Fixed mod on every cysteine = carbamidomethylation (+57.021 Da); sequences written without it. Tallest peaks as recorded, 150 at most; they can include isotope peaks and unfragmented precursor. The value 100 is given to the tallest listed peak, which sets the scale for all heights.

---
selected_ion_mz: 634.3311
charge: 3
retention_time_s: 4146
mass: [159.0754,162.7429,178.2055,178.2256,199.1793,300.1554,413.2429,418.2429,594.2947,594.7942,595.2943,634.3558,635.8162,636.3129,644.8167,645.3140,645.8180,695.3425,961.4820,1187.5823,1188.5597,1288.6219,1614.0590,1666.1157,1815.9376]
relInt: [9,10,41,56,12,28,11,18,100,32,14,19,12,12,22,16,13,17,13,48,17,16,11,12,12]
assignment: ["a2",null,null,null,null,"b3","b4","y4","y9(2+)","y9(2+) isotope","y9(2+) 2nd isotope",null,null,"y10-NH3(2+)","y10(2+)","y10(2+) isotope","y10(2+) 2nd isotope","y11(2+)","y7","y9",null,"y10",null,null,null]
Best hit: ADLIVTTPEK(+114.04)WDGVSR
Match confidence: 90%
Modifications: a diglycine remnant of ubiquitin on K10 | Mass error: +1.3 ppm | Cleavages seen: 7 of 15 | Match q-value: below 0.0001 | Protein's organism: Homo sapiens | Observed mass: 1899.971 Da

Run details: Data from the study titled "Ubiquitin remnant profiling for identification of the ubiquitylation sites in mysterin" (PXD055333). The sample was taken from Homo sapiens. The sample: strain: HEK293T; material: cells; genotype: mysterin ATPase mutant (K2426A/K2775A) overexpression; extract: K-ε-GG ubiquitin remnant peptide enrichment. Enzyme: trypsin. Instrument: Orbitrap Fusion Lumos, HCD.